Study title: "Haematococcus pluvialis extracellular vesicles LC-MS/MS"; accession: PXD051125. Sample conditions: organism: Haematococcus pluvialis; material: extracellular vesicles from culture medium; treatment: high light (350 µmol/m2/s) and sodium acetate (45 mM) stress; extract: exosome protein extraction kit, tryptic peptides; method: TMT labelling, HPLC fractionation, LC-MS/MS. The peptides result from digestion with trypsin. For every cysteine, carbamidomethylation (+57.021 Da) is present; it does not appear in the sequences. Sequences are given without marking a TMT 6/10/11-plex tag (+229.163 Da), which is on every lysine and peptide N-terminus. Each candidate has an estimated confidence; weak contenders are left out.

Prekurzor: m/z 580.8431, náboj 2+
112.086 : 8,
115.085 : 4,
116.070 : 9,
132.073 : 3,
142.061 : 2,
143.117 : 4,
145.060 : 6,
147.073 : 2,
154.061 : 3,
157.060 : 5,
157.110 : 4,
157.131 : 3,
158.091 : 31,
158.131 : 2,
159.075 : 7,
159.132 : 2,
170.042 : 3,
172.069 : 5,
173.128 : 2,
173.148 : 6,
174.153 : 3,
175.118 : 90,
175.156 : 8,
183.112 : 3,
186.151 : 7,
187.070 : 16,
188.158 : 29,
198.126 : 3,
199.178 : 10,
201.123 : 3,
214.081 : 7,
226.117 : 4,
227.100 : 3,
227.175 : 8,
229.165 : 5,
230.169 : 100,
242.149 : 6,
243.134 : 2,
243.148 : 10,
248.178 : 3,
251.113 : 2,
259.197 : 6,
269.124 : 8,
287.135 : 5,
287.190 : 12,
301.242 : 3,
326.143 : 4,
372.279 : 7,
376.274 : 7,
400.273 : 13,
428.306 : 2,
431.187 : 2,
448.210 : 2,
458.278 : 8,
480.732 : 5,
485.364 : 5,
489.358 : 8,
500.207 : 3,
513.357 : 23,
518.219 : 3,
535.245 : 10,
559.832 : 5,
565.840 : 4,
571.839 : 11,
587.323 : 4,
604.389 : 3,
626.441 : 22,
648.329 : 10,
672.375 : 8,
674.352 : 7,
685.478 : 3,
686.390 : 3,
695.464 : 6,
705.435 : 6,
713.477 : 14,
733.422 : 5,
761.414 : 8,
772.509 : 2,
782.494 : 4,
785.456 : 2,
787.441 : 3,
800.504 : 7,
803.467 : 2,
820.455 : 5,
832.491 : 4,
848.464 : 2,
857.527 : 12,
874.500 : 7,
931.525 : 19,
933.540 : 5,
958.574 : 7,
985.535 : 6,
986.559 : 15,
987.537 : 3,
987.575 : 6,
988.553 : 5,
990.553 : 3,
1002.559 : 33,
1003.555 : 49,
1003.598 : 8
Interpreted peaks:
175.118: y1 +R
448.210: y4 +SGE
535.245: y5 +S
648.329: y6 +L
761.414: y7 +L
874.500: y8 +L
287.190: b1 +G
400.273: b2 +L
513.357: b3 +L
626.441: b4 +L
713.477: b5 +S
800.504: b6 +S
857.527: b7 +G
986.559: b8 +E
158.091: y1-NH3
287.135: y2-NH3
431.187: y4-NH3
518.219: y5-NH3
695.464: b5-H2O
782.494: b6-H2O
259.197: a1
372.279: a2
485.364: a3
685.478: a5
772.509: a6
958.574: a8
571.839: prec-H2O^2+
112.086: Imm-R-NH3
230.169: tag ion
Interpretation: GLLLSSGER
Chance of being right: 99%
Mods: only the fixed ones
Elemental formula: C47[13C]4H90N13[15N]O16
Intensity explained: 49%
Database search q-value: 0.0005
Source protein: TOG domain-containing protein (HaLaN_32893, A0A6A0AKR1)
Residues whose order the peaks leave open: none